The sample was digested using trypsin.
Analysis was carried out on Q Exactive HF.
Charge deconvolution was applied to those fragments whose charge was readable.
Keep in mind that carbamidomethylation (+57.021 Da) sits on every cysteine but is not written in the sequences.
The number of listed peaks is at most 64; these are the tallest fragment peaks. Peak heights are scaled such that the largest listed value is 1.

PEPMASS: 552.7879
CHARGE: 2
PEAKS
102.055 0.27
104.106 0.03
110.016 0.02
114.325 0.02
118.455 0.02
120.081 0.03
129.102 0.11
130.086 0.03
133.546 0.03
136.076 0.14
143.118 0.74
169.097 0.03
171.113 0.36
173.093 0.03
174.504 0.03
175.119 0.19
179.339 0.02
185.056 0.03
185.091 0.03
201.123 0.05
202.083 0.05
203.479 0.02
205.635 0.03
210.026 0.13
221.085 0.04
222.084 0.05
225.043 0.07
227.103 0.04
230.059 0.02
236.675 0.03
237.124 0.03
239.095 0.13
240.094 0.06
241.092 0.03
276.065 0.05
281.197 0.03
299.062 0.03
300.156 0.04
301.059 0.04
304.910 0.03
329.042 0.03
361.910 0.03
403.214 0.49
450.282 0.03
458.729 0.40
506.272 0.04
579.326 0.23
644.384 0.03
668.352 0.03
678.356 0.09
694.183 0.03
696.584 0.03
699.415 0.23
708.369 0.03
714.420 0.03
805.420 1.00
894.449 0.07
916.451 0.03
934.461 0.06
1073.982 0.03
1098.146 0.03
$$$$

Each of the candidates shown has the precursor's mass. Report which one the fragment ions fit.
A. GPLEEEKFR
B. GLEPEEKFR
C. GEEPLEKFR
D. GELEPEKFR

B, i.e. GLEPEEKFR. How many b and y ions match? 4 for A, 9 for B, 3 for C and 6 for D.

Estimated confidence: 99%
Peak labels: 102.055 [imm E], 120.081 [imm F], 143.118 [a(2)+], 171.113 [b(2)+], 175.119 [y(1)+], 227.103 [EP internal], 300.156 [b(3)+], 403.214 [y(6)++], 450.282 [y(3)+], 458.729 [y(7)-H2O++], 579.326 [y(4)+], 708.369 [y(5)+], 805.420 [y(6)+], 916.451 [y(7)-H2O+], 934.461 [y(7)+]